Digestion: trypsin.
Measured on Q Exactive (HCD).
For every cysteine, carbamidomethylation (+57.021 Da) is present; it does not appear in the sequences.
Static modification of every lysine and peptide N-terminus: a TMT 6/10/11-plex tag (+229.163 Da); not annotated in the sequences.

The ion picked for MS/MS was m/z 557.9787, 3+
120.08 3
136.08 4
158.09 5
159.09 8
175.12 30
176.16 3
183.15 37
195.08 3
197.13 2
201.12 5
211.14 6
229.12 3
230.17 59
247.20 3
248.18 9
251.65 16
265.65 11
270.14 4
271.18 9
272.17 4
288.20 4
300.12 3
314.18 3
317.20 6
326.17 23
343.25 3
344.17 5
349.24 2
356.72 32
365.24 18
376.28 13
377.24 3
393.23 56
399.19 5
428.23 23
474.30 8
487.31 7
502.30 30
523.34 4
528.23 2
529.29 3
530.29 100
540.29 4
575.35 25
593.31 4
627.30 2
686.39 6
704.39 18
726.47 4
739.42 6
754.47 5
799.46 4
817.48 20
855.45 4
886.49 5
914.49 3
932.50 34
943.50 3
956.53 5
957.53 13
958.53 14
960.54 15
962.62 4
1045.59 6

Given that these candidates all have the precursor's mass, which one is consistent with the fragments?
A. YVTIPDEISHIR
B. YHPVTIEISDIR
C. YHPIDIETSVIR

Chosen: C (YHPIDIETSVIR). Tally of matched b and y ions: 4 for A, 7 for B and 14 for C.

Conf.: 99%
Fragment ions:
Y immonium: 136.08
y1-17: 158.09
y1: 175.12
int PI-28: 183.15
int ID-28: 201.12
int PI: 211.14
int ID: 229.12
intact tag: 230.17
b2^2: 265.65
y2-17: 271.18
y2: 288.20
b3^2: 314.18
int PID: 326.17
a1: 365.24
b1: 393.23
b5^2: 428.23
y4: 474.30
a2: 502.30
b2: 530.29
b7-18^2: 540.29
y5: 575.35
y6-18: 686.39
y6: 704.39
y7-18: 799.46
y7: 817.48
b5: 855.45
y8-18: 914.49
y8: 932.50
y9: 1045.59